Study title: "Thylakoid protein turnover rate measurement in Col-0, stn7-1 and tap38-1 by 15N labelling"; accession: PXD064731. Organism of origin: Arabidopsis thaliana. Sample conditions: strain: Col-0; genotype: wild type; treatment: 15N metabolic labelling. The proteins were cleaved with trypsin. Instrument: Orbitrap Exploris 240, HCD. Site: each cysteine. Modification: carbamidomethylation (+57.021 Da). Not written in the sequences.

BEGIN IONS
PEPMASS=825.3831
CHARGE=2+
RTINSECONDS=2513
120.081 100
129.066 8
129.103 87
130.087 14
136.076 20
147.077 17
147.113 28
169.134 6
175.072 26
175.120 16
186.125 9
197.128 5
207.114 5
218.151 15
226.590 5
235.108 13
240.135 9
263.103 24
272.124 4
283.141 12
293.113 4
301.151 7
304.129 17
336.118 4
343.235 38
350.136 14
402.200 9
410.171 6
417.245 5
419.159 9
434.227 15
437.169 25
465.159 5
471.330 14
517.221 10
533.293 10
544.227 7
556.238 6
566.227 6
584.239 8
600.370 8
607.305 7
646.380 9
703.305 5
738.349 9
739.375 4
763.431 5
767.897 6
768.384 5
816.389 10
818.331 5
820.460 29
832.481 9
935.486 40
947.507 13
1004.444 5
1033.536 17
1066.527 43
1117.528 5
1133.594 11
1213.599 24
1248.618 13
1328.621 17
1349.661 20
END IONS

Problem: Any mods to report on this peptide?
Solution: Modifications to report: none.

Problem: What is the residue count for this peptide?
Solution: Peptide length = 14 residues.

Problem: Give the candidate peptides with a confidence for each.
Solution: SSFDFMDGYEKPVK
Est. probability: 99%

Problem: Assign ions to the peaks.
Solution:
m/z 147.11: y1+ +K
m/z 343.24: y3+ +PV
m/z 471.33: y4+ +K
m/z 600.37: y5+ +E
m/z 763.43: y6+ +Y
m/z 820.46: y7+ +G
m/z 935.49: y8+ +D
m/z 1066.53: y9+ +M
m/z 1213.60: y10+ +F
m/z 607.31: y10++
m/z 1328.62: y11+ +D
m/z 738.35: y12++ +F
m/z 175.07: b2+ +SS
m/z 437.17: b4+ +FD
m/z 584.24: b5+ +F
m/z 129.10: y1-H2O+
m/z 130.09: y1-NH3+
m/z 304.13: b3-H2O+
m/z 419.16: b4-H2O+
m/z 566.23: b5-H2O+
m/z 147.08: a2+
m/z 556.24: a5+
m/z 169.13: int(PV-CO)
m/z 197.13: int(PV)
m/z 207.11: int(SF-CO)
m/z 235.11: int(SF)
m/z 263.10: int(FD)
m/z 293.11: int(YE)
m/z 336.12: int(DGY)
m/z 350.14: int(SFD)
m/z 410.17: int(FDF)
m/z 120.08: immonium F
m/z 136.08: immonium Y

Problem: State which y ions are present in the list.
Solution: y1, y3, y4, y5, y6, y7, y8, y9, y10, y11 and y12.

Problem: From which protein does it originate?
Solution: Granule-bound starch synthase 1, chloroplastic/amyloplastic (GBSS1, Q9MAQ0), residues 289 to 302; it is shared, with other genes numbering 1.